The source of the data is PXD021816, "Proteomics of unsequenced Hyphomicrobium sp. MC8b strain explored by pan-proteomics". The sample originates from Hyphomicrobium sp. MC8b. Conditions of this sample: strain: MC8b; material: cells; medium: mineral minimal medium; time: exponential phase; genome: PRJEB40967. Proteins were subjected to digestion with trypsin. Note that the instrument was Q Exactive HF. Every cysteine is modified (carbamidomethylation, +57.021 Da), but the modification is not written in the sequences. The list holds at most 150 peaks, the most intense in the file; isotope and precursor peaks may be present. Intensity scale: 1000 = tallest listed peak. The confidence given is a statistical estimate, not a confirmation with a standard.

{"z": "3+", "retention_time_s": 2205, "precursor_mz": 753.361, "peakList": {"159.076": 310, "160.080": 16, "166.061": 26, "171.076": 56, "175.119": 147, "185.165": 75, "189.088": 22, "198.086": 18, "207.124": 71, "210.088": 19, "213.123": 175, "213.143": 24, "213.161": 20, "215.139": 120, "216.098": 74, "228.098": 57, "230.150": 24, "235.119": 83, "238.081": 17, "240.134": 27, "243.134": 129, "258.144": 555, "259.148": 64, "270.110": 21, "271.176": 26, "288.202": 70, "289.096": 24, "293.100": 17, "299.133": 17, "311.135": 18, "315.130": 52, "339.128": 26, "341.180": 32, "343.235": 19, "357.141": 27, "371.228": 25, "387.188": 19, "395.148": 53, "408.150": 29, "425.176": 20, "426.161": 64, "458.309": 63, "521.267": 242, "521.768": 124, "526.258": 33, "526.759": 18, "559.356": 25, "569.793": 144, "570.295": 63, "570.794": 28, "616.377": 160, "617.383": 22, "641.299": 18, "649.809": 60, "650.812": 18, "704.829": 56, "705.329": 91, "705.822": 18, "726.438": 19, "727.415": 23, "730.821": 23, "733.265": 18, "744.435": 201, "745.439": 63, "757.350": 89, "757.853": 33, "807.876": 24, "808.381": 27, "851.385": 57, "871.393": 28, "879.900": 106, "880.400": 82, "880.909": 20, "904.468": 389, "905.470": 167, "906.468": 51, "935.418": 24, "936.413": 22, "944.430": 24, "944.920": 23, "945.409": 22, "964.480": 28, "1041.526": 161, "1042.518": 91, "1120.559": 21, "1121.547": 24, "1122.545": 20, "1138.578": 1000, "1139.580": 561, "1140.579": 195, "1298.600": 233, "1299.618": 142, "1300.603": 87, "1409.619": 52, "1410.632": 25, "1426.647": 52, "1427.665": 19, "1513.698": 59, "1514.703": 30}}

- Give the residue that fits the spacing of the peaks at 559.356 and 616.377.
  The difference is 57.021, which corresponds to glycine (G), residue mass 57.021.

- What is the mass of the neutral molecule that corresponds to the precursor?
  The calculation (m/z − 1.00728) × 3 returns 2257.061 Da.

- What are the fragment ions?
  175.119: y1
288.202: y2
458.309: y4
559.356: y5
616.377: y6
744.435: y7
904.468: y8
1041.526: y9
521.267: y9(2+)
1138.578: y10
569.793: y10(2+)
1298.600: y11
649.809: y11(2+)
1513.698: y13
757.350: y13(2+)
807.876: y14(2+)
851.385: y15(2+)
879.900: y16(2+)
944.430: y17(2+)
159.076: b2
258.144: b3
371.228: b4
271.176: y2-17
727.415: y7-17
1120.559: y10-18
1121.547: y10-17
641.299: y11-17(2+)
704.829: y12-18(2+)
705.329: y12-17(2+)
871.393: y16-17(2+)
935.418: y17-18(2+)
240.134: b3-18
230.150: a3
343.235: a4
171.076: int(ST-18)
185.165: int(VL-28)
189.088: int(ST)
198.086: int(SQ-18)
207.124: int(PH-28)
213.161: int(VL)
215.139: int(LE-28)
216.098: int(SQ)
235.119: int(PH)
243.134: int(LE)
289.096: int(QC)
387.188: int(LEGS)
395.148: int(CPH)
160.080: b2 iso1
259.148: b3 iso1
521.768: y9(2+) iso1
570.295: y10(2+) iso1
570.794: y10(2+) iso2
617.383: y6 iso1
745.439: y7 iso1
757.853: y13(2+) iso1
808.381: y14(2+) iso1
880.400: y16(2+) iso1
880.909: y16(2+) iso2
905.470: y8 iso1
906.468: y8 iso2
1122.545: y10-17 iso1
1139.580: y10 iso1
1140.579: y10 iso2
1514.703: y13 iso1

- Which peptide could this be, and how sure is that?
    TGVLEGSTSQCPHCQGTGIIR, 99%